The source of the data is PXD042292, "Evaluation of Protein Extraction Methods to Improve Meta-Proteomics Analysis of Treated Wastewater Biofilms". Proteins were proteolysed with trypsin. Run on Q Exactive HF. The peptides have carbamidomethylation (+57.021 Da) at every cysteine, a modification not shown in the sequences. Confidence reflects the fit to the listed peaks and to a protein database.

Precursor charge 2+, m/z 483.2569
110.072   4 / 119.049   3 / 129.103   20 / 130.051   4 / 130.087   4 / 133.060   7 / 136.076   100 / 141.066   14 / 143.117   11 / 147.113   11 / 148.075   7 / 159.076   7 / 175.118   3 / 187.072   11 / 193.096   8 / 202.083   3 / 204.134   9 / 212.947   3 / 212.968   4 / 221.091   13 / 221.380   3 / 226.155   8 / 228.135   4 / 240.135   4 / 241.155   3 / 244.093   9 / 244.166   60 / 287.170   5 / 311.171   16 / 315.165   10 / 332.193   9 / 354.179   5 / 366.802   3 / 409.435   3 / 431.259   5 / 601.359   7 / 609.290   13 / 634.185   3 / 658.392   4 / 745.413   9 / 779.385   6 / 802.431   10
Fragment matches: [(129.10, "y1-H2O"), (130.09, "y1-NH3"), (136.08, "immonium Y"), (147.11, "y1"), (193.10, "a2"), (202.08, "int GSG"), (204.13, "y2"), (221.09, "b2"), (228.14, "int VQ"), (315.17, "y3-NH3"), (332.19, "y3"), (431.26, "y4"), (601.36, "y6"), (658.39, "y7"), (745.41, "y8"), (802.43, "y9")]
Candidates:
  YGSGGLVQGK	99%
Mods: none | Molecular formula: C42H68N12O14 | Mass error: +1.5 ppm | Cleavages seen: 8 of 9 | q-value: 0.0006 | Protein's organism: Escherichia coli | Residues the ladder does not order: G5-L6